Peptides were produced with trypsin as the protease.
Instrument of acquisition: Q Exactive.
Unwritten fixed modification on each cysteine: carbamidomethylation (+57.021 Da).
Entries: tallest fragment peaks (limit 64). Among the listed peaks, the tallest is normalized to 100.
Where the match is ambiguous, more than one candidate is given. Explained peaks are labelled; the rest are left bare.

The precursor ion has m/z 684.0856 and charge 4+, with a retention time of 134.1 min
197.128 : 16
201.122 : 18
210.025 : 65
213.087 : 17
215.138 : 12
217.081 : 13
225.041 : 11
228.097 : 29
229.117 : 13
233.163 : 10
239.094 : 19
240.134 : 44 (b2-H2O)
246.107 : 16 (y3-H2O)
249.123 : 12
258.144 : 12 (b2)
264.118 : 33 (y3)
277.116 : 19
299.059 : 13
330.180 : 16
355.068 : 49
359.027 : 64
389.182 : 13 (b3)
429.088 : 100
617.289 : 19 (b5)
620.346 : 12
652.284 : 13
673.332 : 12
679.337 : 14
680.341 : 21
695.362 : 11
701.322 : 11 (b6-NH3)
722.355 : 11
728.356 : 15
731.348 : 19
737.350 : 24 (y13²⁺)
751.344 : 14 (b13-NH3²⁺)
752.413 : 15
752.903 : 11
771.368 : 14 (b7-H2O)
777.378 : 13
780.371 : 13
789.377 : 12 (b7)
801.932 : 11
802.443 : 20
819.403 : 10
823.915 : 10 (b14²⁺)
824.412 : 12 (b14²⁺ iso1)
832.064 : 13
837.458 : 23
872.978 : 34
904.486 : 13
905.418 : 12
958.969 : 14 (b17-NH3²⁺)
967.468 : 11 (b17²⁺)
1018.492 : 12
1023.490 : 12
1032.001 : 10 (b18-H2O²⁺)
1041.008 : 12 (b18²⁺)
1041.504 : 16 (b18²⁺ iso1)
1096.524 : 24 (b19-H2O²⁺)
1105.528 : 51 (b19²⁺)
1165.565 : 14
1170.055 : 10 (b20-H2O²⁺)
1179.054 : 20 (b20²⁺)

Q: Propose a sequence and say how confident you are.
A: EKMDLTAKELTEEKESAFEFLSSA (99%)

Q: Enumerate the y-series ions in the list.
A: y3 and y13.